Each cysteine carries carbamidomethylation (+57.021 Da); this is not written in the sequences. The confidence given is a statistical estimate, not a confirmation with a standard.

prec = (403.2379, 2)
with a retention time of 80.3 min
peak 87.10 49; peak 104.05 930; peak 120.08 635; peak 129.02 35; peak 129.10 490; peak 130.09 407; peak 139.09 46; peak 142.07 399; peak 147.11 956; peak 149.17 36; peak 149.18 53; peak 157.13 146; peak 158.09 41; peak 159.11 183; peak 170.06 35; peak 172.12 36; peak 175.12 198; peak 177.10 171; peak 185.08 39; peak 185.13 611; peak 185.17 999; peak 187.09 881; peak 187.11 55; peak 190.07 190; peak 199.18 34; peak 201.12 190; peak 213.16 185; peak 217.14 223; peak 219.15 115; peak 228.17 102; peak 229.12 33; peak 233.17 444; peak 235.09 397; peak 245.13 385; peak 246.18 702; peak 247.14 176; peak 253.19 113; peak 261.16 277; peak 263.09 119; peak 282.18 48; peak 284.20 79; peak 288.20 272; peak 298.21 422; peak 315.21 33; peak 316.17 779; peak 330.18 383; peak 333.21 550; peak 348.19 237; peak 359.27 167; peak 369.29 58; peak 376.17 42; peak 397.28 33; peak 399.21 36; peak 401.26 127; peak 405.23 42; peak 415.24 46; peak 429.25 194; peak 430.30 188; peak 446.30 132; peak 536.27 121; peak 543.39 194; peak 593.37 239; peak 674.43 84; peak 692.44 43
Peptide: MMLALVK
Match probability: 99%
Not ruled out: -
PTMs: none | Elemental formula: C36H68N8O8S2 | Calculated monoisotopic mass: 804.4602 Da | Share of listed intensity explained: 40% | Bond coverage: 6 of 6 | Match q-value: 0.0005 | Protein: Cupin domain protein (HMPREF0397_0644, D5RBQ9)
Ion assignments: 104.05 is immonium M | 129.10 is y1-H2O | 130.09 is y1-NH3 | 147.11 is y1 | 228.17 is y2-H2O | 235.09 is a2 | 246.18 is y2 | 263.09 is b2 | 284.20 is int(ALV) | 298.21 is int(LAL) | 316.17 is int(MLA) | 359.27 is y3 | 376.17 is b3 | 397.28 is int(LALV) | 429.25 is int(MLAL) | 430.30 is y4 | 543.39 is y5 | 674.43 is y6
Looks chimeric with: LVFISVK, 2+, precursor 403.26. Ions: 213.16 is b2 | 333.21 is y3 | 446.30 is y4 | 593.37 is y5 | 692.44 is y6

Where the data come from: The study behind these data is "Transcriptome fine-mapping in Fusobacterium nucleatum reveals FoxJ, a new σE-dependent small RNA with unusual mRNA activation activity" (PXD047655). Taxon: Fusobacterium nucleatum subsp. nucleatum ATCC 23726. Experimental condition: strain: ATCC 23726; material: cells; genome: NZ_CP028109.1. Proteolysis was carried out with trypsin. Spectra were recorded on Orbitrap Fusion using HCD fragmentation.